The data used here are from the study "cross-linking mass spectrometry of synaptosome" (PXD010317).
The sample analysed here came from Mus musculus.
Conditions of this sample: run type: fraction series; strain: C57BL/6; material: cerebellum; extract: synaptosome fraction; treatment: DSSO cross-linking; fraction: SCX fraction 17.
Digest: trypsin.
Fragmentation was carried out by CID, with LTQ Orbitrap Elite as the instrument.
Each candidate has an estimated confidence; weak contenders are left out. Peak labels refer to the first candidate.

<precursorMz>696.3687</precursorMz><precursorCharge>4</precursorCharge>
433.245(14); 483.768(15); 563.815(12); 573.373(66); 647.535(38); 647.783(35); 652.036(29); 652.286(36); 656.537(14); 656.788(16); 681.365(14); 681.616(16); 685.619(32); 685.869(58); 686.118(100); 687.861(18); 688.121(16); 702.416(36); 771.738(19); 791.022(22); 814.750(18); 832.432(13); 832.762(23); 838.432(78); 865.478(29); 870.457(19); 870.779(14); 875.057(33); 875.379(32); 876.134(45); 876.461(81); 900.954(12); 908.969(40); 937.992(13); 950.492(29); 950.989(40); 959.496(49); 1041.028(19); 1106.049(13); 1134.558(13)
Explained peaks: 573.373 = y5; 702.416 = y6 +E; 865.478 = y7 +Y; 433.245 = y7^2; 483.768 = y8^2 +T; 771.738 = y21^3; 814.750 = y22^3 +E; 838.432 = y23^3 +A; 876.134 = y24^3 +I; 908.969 = b17^2; 959.496 = b18^2 +T; 1041.028 = b19^2 +Y; 681.365 = b7-H2O; 950.492 = b18-H2O^2; 950.989 = b18-NH3^2; 876.461 = y24^3 iso1
ID: [Carbamyl]-LIAEGTAPRRPQPEEGATYEGIQKK (30%); else anything else (70%)
Measured neutral mass: 2781.446 Da